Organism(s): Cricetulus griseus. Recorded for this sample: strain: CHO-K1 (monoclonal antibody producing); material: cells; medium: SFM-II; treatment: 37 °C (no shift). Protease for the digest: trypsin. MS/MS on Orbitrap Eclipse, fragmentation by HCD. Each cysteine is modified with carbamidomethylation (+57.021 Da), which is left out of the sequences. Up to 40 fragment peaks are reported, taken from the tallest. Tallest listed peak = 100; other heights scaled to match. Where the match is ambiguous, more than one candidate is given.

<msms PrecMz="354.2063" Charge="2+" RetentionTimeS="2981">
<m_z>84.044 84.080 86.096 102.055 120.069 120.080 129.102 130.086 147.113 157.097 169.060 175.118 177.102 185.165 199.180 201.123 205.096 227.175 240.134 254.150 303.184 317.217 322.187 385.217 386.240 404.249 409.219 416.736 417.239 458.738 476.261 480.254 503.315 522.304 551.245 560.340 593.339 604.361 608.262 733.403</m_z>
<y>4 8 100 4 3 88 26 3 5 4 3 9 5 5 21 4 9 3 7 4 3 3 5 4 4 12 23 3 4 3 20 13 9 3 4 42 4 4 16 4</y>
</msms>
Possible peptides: {"FGVSGLK": "high"}
Elemental formula: C33H54N8O9; Error: -4.7 ppm; Bond coverage: 5 of 6; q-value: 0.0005; Order not shown by the fragments: G5-L6
Fragment ions: 84.08: imm(K-NH3) | 86.10: imm(L/I) | 120.08: imm(F) | 129.10: y1-H2O | 130.09: y1-NH3 | 147.11: y1 | 157.10: internal-GV | 177.10: a2 | 205.10: b2 | 317.22: y3 | 386.24: y4-H2O | 404.25: y4 | 503.32: y5 | 560.34: y6